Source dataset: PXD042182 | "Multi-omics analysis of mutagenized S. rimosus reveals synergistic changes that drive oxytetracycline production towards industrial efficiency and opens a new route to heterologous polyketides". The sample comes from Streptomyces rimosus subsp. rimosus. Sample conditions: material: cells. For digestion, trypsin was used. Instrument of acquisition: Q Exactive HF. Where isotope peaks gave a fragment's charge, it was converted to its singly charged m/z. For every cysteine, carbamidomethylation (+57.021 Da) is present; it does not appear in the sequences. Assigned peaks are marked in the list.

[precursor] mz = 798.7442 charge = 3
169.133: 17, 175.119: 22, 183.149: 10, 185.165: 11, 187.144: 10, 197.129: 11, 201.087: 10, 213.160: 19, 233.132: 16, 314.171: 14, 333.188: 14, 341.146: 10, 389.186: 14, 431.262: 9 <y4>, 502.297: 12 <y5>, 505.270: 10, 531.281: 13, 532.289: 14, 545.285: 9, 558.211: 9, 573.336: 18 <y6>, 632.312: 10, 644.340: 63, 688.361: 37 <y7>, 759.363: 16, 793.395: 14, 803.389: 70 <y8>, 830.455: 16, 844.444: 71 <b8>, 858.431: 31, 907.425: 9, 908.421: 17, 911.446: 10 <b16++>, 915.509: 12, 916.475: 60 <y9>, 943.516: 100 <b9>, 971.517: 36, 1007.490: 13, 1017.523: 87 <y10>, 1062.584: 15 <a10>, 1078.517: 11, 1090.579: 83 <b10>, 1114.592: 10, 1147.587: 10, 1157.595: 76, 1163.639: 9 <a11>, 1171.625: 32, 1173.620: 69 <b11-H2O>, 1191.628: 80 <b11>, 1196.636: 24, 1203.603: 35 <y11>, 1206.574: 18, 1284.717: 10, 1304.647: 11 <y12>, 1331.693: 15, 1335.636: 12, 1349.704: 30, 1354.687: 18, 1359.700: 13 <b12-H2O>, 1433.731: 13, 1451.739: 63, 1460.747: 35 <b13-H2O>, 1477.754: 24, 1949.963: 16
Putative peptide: GPHGRPLEVFTWTIDDAANAVK, 99%
Modifications: none | Molecular formula: C108H164N30O32 | Theoretical neutral mass: 2393.2128 Da | Precursor error: -0.8 ppm | Cleavages seen: 11 of 21 | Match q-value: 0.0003 | Protein: Glycerophosphoryl diester phosphodiesterase (ugpQ4, A0ABY3ZA53) | Residues: 246-267 | Residues the ladder does not order: G1-E8, N19-K22